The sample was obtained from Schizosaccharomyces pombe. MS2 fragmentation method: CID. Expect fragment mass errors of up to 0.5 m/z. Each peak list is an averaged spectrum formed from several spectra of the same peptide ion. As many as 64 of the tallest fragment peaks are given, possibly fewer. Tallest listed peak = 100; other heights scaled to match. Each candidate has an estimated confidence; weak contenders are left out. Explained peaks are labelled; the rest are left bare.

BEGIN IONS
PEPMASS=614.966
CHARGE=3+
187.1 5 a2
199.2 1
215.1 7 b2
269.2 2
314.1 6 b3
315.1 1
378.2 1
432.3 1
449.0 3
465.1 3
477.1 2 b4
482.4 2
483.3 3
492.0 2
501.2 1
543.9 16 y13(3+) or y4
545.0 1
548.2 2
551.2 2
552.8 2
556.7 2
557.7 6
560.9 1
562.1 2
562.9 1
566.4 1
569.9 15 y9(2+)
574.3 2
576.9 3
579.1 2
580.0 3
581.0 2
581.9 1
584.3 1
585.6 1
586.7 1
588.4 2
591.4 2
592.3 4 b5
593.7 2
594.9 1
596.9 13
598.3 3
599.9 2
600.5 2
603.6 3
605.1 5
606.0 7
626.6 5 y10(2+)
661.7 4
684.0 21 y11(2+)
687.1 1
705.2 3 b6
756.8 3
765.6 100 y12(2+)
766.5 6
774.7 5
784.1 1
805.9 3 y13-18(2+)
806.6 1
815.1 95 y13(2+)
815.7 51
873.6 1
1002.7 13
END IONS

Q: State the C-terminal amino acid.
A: K, that is, lysine.

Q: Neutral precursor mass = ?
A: 1841.876 Da, calculated as (m/z − 1.00728) × 3.

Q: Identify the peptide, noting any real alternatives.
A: DVVYDIPNHVFMEHK [0.99]

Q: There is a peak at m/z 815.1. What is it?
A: The peak at m/z 815.1 comes from y13(2+), that is, the last 13 residues (VYDIPNHVFMEHK), charge 2+.